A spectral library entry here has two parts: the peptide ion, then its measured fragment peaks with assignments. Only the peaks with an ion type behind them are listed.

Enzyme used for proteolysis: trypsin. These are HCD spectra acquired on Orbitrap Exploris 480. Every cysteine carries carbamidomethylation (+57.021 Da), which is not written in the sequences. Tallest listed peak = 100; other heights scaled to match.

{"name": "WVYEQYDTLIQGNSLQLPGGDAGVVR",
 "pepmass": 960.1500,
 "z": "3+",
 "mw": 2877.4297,
 "peaks": [[101.071,5,"immonium Q"],[136.076,1,"immonium Y"],[159.091,2,"immonium W"],[173.129,1,"SL-CO internal"],[175.119,3,"y1"],[186.087,1,"QG internal"],[201.123,4,"SL internal"],[214.155,2,"IQ-CO internal"],[241.093,2,"GNS-H2O internal"],[242.149,6,"IQ internal"],[258.160,9,"a2"],[259.103,2,"GNS internal"],[274.186,2,"y2"],[286.155,7,"b2"],[293.113,2,"YE internal"],[300.157,1,"y6-NH3(2+)"],[329.183,2,"SLQ internal"],[372.187,1,"GNSL internal"],[387.162,2,"QGNS internal"],[414.221,14,"y9(2+)"],[421.170,3,"YEQ internal"],[430.278,1,"y4"],[449.220,2,"b3"],[470.761,2,"y10(2+)"],[501.317,7,"y5"],[578.251,2,"b4"],[673.366,2,"y7"],[706.319,3,"b5"],[730.384,7,"y8"],[809.437,1,"y9-H2O"],[810.413,2,"y9-NH3"],[827.435,100,"y9"],[869.382,3,"b6"],[940.519,19,"y10"],[984.417,3,"b7"],[1050.558,1,"y11-H2O"],[1051.562,4,"y11-NH3"],[1067.449,2,"b8-H2O"],[1068.585,13,"y11"],[1085.452,4,"b8"],[1180.525,4,"b9-H2O"],[1198.544,8,"b9"],[1293.618,1,"b10-H2O"],[1294.616,1,"b10-NH3"],[1311.620,6,"b10"],[1439.726,5,"precursor(2+)"],[1567.811,2,"y16"]]}
Match confidence: 99%

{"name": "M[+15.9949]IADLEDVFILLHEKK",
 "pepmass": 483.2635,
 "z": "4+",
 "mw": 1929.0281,
 "peaks": [[102.055,95,"immonium E"],[110.072,13,"immonium H"],[120.081,100,"immonium F"],[129.103,24,"y1-H2O"],[130.086,18,"y1-NH3"],[147.113,39,"y1"],[187.108,26,"DV-CO internal"],[201.123,41,"DL-CO internal"],[215.103,13,"DV internal"],[227.175,11,"IL internal"],[229.117,14,"DL internal"],[233.134,18,"a2"],[233.165,41,"FI-CO internal"],[261.128,17,"b2"],[261.160,24,"FI internal"],[275.207,9,"y2"],[384.242,9,"y6(2+)"],[404.252,9,"y3"],[440.785,15,"y7(2+)"],[447.189,82,"b4"],[493.279,11,"LLHE internal"],[514.321,45,"y8(2+)"],[532.281,16,"a5"],[541.313,21,"y4"],[560.274,46,"b5"],[621.368,25,"y10(2+)"],[654.391,25,"y5"],[689.328,12,"b6"],[767.475,55,"y6"],[804.346,22,"b7"],[880.571,17,"y7"],[1027.626,14,"y8"]]}
Match confidence: 99%

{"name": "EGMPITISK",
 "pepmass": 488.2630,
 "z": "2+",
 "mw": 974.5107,
 "peaks": [[102.055,9,"a1"],[104.053,62,"immonium M"],[129.102,28,"y1-H2O"],[130.087,7,"y1-NH3"],[147.113,17,"y1"],[159.077,5,"a2"],[169.060,13,"b2-H2O"],[187.071,29,"b2"],[216.136,4,"y2-H2O"],[234.144,21,"y2"],[294.181,8,"PIT-H2O internal"],[300.101,12,"b3-H2O"],[312.191,12,"PIT internal"],[318.114,3,"b3"],[329.710,42,"y6(2+)"],[347.230,9,"y3"],[397.158,4,"b4-H2O"],[448.277,38,"y4"],[561.360,16,"y5"],[658.413,100,"y6"],[846.479,5,"y8"]]}
Match confidence: 99%

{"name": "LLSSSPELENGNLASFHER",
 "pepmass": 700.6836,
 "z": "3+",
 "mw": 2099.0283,
 "peaks": [[102.055,8,"immonium E"],[120.081,11,"immonium F"],[173.129,6,"LS-CO internal"],[175.119,15,"y1"],[199.180,100,"a2"],[201.123,10,"LS internal"],[227.102,14,"PE internal"],[227.175,39,"b2"],[244.093,7,"EN internal"],[304.161,7,"y2"],[314.210,7,"b3"],[339.166,4,"LEN-H2O internal"],[357.175,8,"LEN internal"],[441.219,12,"y3"],[469.230,7,"PELE internal"],[470.259,6,"b5-H2O"],[563.773,5,"y10-H2O(2+)"],[583.275,5,"PELEN internal"],[588.286,7,"y4"],[675.323,22,"y5"],[693.842,5,"y12(2+)"],[694.339,6,"y12(2+) iso1"],[746.355,30,"y6"],[798.377,11,"y14-NH3(2+)"],[806.888,49,"y14(2+)"],[841.896,5,"y15-NH3(2+)"],[850.407,16,"y15(2+)"],[859.435,12,"y7"],[893.920,5,"y16(2+)"],[928.925,7,"y17-NH3(2+)"],[937.439,30,"y17(2+)"],[973.483,6,"y8"],[993.977,5,"y18(2+)"],[1030.502,17,"y9"],[1126.535,18,"y10-H2O"],[1144.550,21,"y10"],[1273.590,17,"y11"],[1386.668,9,"y12"]]}
Match confidence: 99%